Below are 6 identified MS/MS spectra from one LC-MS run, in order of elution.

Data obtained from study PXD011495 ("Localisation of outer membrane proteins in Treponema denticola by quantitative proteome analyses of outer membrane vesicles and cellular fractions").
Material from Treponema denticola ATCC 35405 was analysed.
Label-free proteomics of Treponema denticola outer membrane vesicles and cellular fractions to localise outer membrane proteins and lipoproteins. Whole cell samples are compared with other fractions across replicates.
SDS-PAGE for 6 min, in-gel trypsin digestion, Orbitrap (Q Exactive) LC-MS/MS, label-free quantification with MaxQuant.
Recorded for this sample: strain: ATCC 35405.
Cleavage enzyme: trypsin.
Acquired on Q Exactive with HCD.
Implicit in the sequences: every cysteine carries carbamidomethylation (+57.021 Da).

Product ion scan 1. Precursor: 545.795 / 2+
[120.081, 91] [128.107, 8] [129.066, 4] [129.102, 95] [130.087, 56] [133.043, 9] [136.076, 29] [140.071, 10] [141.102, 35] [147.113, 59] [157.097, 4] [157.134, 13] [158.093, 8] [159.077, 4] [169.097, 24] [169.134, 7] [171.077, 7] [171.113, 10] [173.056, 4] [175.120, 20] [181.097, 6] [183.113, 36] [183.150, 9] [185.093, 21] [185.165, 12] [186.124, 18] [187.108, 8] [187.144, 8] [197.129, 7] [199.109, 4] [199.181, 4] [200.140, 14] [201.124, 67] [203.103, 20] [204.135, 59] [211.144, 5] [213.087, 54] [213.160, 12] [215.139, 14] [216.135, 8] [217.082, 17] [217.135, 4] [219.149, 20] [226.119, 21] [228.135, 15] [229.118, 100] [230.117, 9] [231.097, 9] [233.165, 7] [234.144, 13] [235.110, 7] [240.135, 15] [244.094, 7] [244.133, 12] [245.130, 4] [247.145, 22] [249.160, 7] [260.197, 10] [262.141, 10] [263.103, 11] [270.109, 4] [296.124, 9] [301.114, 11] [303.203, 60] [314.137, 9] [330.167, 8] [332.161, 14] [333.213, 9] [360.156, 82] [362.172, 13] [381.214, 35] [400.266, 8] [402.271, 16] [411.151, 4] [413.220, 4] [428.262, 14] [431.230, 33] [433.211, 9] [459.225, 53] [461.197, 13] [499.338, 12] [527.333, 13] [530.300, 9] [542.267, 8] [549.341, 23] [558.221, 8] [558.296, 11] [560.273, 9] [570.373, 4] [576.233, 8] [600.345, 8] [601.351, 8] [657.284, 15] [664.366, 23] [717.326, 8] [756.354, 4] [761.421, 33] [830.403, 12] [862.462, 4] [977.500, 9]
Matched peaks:
| m/z | ion |
|---|---|
| 147.113 | y1 +K |
| 204.135 | y2 +G |
| 303.203 | y3 +V |
| 402.271 | y4 +V |
| 549.341 | y5 +F |
| 664.366 | y6 +D |
| 761.421 | y7 +P |
| 381.214 | y7++ |
| 862.462 | y8 +T |
| 977.500 | y9 +D |
| 229.118 | b2 +ID |
| 330.167 | b3 +T |
| 129.102 | y1-H2O |
| 130.087 | y1-NH3 |
| 186.124 | y2-H2O |
| 187.108 | y2-NH3 |
| 201.124 | a2 |
| 296.124 | internal-DTP-H2O |
| 314.137 | internal-DTP |
| 360.156 | internal-PDF |
| 362.172 | internal-DFV |
| 459.225 | internal-PDFV |
| 558.296 | internal-PDFVV |
| 120.081 | imm. F |
Best candidate: IDTPDFVVGK [near certain, 99%]

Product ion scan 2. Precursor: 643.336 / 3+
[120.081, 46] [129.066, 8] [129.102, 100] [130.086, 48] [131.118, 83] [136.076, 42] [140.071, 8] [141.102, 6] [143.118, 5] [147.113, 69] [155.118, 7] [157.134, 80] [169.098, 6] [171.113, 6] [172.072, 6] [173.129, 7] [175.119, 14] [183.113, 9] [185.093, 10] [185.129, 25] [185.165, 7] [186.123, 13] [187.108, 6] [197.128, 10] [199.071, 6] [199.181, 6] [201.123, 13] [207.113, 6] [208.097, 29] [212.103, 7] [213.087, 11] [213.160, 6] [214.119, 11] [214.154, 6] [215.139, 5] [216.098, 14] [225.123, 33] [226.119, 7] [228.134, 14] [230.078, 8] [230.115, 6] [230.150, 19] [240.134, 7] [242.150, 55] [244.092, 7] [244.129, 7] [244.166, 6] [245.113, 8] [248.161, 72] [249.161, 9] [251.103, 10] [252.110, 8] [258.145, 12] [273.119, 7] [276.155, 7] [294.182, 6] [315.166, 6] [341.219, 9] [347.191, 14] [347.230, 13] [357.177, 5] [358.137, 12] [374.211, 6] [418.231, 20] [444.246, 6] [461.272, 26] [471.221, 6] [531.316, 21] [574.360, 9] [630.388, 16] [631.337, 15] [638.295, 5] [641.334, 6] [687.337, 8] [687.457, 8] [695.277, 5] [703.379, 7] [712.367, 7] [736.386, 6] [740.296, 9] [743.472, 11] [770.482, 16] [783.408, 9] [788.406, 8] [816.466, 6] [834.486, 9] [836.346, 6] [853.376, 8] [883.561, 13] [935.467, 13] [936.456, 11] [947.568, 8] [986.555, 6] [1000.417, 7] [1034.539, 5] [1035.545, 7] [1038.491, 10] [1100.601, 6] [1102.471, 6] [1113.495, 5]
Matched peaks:
| m/z | ion |
|---|---|
| 147.113 | y1 +K |
| 248.161 | y2 +T |
| 347.230 | y3 +V |
| 461.272 | y4 +N |
| 574.360 | y5 +I |
| 947.568 | y8 +LM[Oxidation]L |
| 736.386 | y13++ |
| 242.150 | b2 +LQ |
| 129.102 | y1-H2O |
| 130.086 | y1-NH3 |
| 230.150 | y2-H2O |
| 444.246 | y4-NH3 |
| 770.482 | y7-CH4SO |
| 816.466 | y7-H2O |
| 883.561 | y8-CH4SO |
| 225.123 | b2-NH3 |
| 214.154 | a2 |
| 273.119 | internal-TNG |
| 315.166 | internal-NVT |
| 341.219 | internal-LIN |
| 374.211 | internal-LM[Oxidation]L |
Best candidate: LQTNGTDNHLM[Oxidation]LINVTK [near certain, 99%]

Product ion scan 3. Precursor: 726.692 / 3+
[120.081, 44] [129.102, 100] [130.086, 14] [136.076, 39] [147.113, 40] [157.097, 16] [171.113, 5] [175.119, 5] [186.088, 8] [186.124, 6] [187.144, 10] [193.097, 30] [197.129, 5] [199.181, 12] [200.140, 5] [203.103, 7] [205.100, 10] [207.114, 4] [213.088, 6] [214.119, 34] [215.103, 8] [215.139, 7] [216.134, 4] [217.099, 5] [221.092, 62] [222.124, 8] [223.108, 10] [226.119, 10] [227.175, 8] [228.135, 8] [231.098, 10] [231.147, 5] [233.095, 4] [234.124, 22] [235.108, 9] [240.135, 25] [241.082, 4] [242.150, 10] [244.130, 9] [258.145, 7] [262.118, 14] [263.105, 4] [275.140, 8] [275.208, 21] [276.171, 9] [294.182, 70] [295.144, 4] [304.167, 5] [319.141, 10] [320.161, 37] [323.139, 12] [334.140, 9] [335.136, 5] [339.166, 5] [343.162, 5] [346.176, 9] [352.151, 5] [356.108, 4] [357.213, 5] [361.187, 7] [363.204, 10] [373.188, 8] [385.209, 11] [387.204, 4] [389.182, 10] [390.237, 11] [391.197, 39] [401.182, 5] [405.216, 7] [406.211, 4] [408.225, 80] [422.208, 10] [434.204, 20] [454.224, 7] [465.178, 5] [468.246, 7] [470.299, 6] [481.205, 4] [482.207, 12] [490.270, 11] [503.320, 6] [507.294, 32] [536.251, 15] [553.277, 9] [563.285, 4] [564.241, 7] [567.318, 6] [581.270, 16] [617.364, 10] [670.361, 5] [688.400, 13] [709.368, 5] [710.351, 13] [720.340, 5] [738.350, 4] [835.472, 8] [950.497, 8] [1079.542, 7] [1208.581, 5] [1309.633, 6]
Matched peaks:
| m/z | ion |
|---|---|
| 147.113 | y1 +K |
| 275.208 | y2 +K |
| 390.237 | y3 +D |
| 503.320 | y4 +I |
| 617.364 | y5 +N |
| 688.400 | y6 +A |
| 835.472 | y7 +F |
| 950.497 | y8 +D |
| 1079.542 | y9 +E |
| 1208.581 | y10 +E |
| 1309.633 | y11 +T |
| 258.145 | b2 +EK |
| 405.216 | b3 +F |
| 129.102 | y1-H2O |
| 130.086 | y1-NH3 |
| 240.135 | b2-H2O |
| 387.204 | b3-H2O |
| 738.350 | b6-H2O |
| 334.140 | internal-DFA |
| 343.162 | internal-NID |
| 352.151 | internal-SYT |
| 357.213 | internal-IDK |
| 363.204 | internal-KFS |
| 120.081 | imm. F |
| 136.076 | imm. Y |
Best candidate: EKFSYTLTEEDFANIDKK [near certain, 99%]

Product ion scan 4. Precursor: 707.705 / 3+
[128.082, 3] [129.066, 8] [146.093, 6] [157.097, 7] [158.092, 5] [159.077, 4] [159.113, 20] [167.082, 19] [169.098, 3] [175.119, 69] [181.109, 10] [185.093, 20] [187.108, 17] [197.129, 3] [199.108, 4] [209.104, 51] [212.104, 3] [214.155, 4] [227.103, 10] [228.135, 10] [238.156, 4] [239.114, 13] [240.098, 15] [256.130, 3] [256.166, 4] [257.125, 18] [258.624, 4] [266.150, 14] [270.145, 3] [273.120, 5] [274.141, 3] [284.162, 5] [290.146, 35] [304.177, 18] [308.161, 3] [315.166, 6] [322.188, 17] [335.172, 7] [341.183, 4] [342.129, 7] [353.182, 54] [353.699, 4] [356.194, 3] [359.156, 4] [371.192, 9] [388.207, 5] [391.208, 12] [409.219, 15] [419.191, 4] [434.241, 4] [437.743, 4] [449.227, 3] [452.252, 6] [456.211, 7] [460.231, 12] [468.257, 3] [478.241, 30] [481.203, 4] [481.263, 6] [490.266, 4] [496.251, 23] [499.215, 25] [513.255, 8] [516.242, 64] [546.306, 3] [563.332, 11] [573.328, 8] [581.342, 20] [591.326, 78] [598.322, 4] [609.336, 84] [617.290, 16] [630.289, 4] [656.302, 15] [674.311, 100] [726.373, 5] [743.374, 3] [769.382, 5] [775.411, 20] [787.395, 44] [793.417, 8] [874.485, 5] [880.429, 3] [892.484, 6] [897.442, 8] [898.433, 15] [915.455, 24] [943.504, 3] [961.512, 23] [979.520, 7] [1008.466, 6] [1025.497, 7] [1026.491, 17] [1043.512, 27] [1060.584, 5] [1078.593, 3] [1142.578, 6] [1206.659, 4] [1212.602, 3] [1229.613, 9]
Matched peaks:
| m/z | ion |
|---|---|
| 175.119 | y1 +R |
| 290.146 | y2 +D |
| 419.191 | y3 +E |
| 516.242 | y4 +P |
| 258.624 | y4++ |
| 617.290 | y5 +T |
| 674.311 | y6 +G |
| 787.395 | y7 +L |
| 915.455 | y8 +Q |
| 1043.512 | y9 +Q |
| 1142.578 | y10 +V |
| 1229.613 | y11 +S |
| 209.104 | b2 +HA |
| 322.188 | b3 +L |
| 409.219 | b4 +S |
| 496.251 | b5 +S |
| 609.336 | b6 +I |
| 353.699 | b7++ +P |
| 793.417 | b8 +S |
| 892.484 | b9 +V |
| 979.520 | b10 +S |
| 490.266 | b10++ |
| 1078.593 | b11 +V |
| 1206.659 | b12 +Q |
| 158.092 | y1-NH3 |
| 273.120 | y2-NH3 |
| 499.215 | y4-NH3 |
| 656.302 | y6-H2O |
| 769.382 | y7-H2O |
| 897.442 | y8-H2O |
| 898.433 | y8-NH3 |
| 449.227 | y8-H2O++ |
| 1025.497 | y9-H2O |
| 1026.491 | y9-NH3 |
| 513.255 | y9-H2O++ |
| 304.177 | b3-H2O |
| 391.208 | b4-H2O |
| 478.241 | b5-H2O |
| 591.326 | b6-H2O |
| 775.411 | b8-H2O |
| 388.207 | b8-H2O++ |
| 874.485 | b9-H2O |
| 437.743 | b9-H2O++ |
| 961.512 | b10-H2O |
| 481.263 | b10-H2O++ |
| 1060.584 | b11-H2O |
| 181.109 | a2 |
| 468.257 | a5 |
| 581.342 | a6 |
| 157.097 | internal-PS-CO |
| 159.077 | internal-GT |
| 159.113 | internal-SV-CO |
| 167.082 | internal-PS-H2O |
| 169.098 | internal-SV-H2O |
| 185.093 | internal-PS |
| 187.108 | internal-SV |
| 199.108 | internal-TP |
| 227.103 | internal-PE |
| 228.135 | internal-VQ |
| 256.130 | internal-GTP |
| 257.125 | internal-QQ |
| 266.150 | internal-PSV-H2O |
| 274.141 | internal-SVS |
| 284.162 | internal-PSV |
| 315.166 | internal-SVQ |
| 342.129 | internal-PED |
| 356.194 | internal-VQQ |
| 371.192 | internal-PSVS |
| 598.322 | internal-PSVSVQ |
Best candidate: HALSSIPSVSVQQLGTPEDR [near certain, 99%]

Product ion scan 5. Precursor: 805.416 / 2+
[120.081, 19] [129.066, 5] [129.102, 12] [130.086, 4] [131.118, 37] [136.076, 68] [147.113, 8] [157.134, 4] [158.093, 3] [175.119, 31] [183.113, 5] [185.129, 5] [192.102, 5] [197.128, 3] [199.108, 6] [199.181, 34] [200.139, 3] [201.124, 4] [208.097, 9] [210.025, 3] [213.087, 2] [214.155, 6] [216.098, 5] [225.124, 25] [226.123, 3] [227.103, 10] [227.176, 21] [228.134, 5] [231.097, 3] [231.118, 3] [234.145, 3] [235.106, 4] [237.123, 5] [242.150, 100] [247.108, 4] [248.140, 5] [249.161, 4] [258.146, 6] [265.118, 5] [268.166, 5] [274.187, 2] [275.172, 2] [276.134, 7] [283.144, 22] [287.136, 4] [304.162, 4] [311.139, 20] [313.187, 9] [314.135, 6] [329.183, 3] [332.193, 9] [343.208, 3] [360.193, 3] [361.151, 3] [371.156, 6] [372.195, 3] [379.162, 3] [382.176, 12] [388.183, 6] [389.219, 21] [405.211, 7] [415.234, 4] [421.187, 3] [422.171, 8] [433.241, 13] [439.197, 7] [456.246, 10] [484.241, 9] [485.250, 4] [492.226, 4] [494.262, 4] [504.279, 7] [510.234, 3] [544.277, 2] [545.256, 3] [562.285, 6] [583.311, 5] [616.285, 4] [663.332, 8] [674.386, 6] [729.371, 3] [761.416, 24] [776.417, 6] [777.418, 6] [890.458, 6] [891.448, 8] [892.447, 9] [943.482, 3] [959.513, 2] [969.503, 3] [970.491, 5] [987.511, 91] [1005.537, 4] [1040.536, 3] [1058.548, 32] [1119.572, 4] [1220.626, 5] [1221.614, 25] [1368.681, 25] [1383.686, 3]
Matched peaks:
| m/z | ion |
|---|---|
| 175.119 | y1 +R |
| 304.162 | y2 +E |
| 405.211 | y3 +T |
| 504.279 | y4 +V |
| 674.386 | y6 +GI |
| 761.416 | y7 +S |
| 890.458 | y8 +E |
| 987.511 | y9 +P |
| 494.262 | y9++ |
| 1058.548 | y10 +A |
| 1221.614 | y11 +Y |
| 1368.681 | y12 +F |
| 242.150 | b2 +LQ |
| 389.219 | b3 +F |
| 158.093 | y1-NH3 |
| 287.136 | y2-NH3 |
| 388.183 | y3-NH3 |
| 969.503 | y9-H2O |
| 970.491 | y9-NH3 |
| 485.250 | y9-H2O++ |
| 1040.536 | y10-H2O |
| 225.124 | b2-NH3 |
| 372.195 | b3-NH3 |
| 214.155 | a2 |
| 183.113 | internal-VT-H2O |
| 199.108 | internal-PE-CO |
| 201.124 | internal-VT |
| 213.087 | internal-TE-H2O |
| 227.103 | internal-PE |
| 231.097 | internal-TE |
| 235.106 | internal-YA |
| 248.140 | internal-QF-CO |
| 258.146 | internal-SGI |
| 276.134 | internal-QF |
| 283.144 | internal-FY-CO |
| 311.139 | internal-FY |
| 314.135 | internal-PES |
| 371.156 | internal-PESG |
| 382.176 | internal-FYA |
| 439.197 | internal-QFY |
| 484.241 | internal-PESGI |
| 510.234 | internal-QFYA |
| 583.311 | internal-PESGIV |
| 120.081 | imm. F |
| 136.076 | imm. Y |
Best candidate: LQFYAPESGIVTER [near certain, 99%]

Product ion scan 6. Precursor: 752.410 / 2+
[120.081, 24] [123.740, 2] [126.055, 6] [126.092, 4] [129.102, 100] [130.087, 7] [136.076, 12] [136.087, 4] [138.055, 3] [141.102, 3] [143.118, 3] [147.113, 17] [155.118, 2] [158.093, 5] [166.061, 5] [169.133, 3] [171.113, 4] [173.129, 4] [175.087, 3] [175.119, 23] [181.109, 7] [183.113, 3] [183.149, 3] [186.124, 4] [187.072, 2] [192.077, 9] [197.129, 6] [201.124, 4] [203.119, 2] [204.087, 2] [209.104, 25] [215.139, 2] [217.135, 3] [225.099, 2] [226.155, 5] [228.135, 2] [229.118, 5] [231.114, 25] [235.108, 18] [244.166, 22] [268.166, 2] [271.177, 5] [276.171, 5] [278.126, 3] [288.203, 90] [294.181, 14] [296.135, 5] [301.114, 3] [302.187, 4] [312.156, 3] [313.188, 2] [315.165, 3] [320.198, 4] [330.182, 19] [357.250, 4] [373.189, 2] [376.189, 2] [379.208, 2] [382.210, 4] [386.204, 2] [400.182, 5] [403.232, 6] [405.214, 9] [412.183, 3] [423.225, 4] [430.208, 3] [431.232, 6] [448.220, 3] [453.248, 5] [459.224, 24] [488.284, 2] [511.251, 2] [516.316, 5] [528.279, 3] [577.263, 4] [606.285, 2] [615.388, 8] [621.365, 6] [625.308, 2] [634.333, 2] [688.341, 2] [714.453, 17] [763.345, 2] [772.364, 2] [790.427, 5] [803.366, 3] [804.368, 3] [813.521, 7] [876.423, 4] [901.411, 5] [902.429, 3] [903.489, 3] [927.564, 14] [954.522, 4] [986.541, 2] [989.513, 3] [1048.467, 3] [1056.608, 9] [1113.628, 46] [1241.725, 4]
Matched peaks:
| m/z | ion |
|---|---|
| 175.119 | y1 +R |
| 288.203 | y2 +L |
| 403.232 | y3 +D |
| 516.316 | y4 +L |
| 615.388 | y5 +V |
| 714.453 | y6 +V |
| 813.521 | y7 +V |
| 927.564 | y8 +N |
| 1056.608 | y9 +E |
| 1113.628 | y10 +G |
| 1241.725 | y11 +K |
| 621.365 | y11++ |
| 448.220 | b4 |
| 577.263 | b5 +E |
| 158.093 | y1-NH3 |
| 271.177 | y2-NH3 |
| 386.204 | y3-NH3 |
| 373.189 | b3-H2O |
| 430.208 | b4-H2O |
| 772.364 | b7-H2O |
| 235.108 | a2 |
| 301.114 | internal-GEN |
| 313.188 | internal-NVV |
| 315.165 | internal-KGE |
| 400.182 | internal-GENV |
| 120.081 | imm. F |
Best candidate: DFKGENVVVLDLR [near certain, 99%]